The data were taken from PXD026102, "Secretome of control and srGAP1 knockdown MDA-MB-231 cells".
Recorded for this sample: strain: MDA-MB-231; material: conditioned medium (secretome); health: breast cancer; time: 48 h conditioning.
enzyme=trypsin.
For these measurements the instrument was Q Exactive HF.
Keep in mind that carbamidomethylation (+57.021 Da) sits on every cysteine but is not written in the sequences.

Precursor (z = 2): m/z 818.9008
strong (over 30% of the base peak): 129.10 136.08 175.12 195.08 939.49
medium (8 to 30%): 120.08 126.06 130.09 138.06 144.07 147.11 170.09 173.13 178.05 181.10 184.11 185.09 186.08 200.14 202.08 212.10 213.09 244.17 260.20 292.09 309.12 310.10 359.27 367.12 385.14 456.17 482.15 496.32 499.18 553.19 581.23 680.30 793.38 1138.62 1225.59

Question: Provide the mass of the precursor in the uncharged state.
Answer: Taking the proton mass 1.00728 off the m/z and then multiplying by 2 gives 1635.787 Da.

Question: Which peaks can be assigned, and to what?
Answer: 147.11 y1 +K, 260.20 y2 +L, 359.27 y3 +V, 496.32 y4 +H, 939.49 y7 +PWC, 1138.62 y9 +AK, 212.10 b2 +NP, 499.18 b5 +DGD, 129.10 y1-H2O, 130.09 y1-NH3, 195.08 b2-NH3, 309.12 b3-H2O, 310.10 b3-NH3, 367.12 b4-NH3, 482.15 b5-NH3, 553.19 b6-NH3, 680.30 b7-H2O, 184.11 a2, 185.09 int. PD-CO, 200.14 int. AK, 213.09 int. PD, 385.14 int. PDGD, 456.17 int. PDGDA, 581.23 int. PWCH, 793.38 int. PWCHVL

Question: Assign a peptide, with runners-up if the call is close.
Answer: {"NPDGDAKPWCHVLK": "99%"}

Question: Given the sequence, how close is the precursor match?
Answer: Calculated m/z: 818.8987; error: +2.6 ppm.

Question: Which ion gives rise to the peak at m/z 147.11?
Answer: It is y1 at m/z 147.11: the last residue (K), charge 1+.

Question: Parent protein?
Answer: Tissue-type plasminogen activator (PLAT, P00750), residues 269 to 282.